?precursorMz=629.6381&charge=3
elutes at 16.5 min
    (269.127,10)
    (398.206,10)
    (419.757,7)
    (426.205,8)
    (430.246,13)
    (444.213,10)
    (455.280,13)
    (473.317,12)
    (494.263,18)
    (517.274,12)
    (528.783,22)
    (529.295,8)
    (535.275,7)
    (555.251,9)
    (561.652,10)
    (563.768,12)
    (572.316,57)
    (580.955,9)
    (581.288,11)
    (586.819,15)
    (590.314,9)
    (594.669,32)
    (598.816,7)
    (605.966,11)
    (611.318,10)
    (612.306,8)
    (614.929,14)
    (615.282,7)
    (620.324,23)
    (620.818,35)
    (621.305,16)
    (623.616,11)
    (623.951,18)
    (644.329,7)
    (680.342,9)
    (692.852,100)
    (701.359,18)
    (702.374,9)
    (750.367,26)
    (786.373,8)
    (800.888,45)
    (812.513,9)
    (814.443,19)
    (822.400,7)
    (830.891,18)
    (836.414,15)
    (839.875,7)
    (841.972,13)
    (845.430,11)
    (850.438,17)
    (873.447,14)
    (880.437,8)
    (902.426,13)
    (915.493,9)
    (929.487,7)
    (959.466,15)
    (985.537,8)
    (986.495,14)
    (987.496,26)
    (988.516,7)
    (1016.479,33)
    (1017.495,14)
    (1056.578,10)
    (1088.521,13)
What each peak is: y4 494.263; y6 680.342; y8 850.438; y9 987.496; y11²⁺ 586.819; y12²⁺ 644.329; y13²⁺ 692.852; y14²⁺ 750.367; y15²⁺ 800.888; y16²⁺ 836.414; b4-H2O 269.127; p-NH3³⁺ 623.951; PDGK internal 398.206
Top candidate: AGSATDPDGKHGLADFTAR (near certain, 99%)
Modifications: none
Elemental formula: C79H123N25O29
Monoisotopic mass: 1885.8919 Da
Intensity explained: 31%
Protein match: Peptidase, M16 (Pitrilysin) family (MXAN_3713, Q1D624)
Residues: 78-96
Species: Myxococcus xanthus
Measured neutral mass: 1885.892 Da
Order not fixed by the main ion series: A1-S3, G9-K10, G12-L13, A14-D15, F16-R19

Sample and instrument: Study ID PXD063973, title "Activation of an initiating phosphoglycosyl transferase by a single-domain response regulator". Organism of origin: Myxococcus xanthus DK 1622. Recorded for this sample: strain: DK1622 background; material: cells. Protein cleavage by trypsin. Tandem mass spectra were obtained on Orbitrap Exploris 480 by means of HCD fragmentation.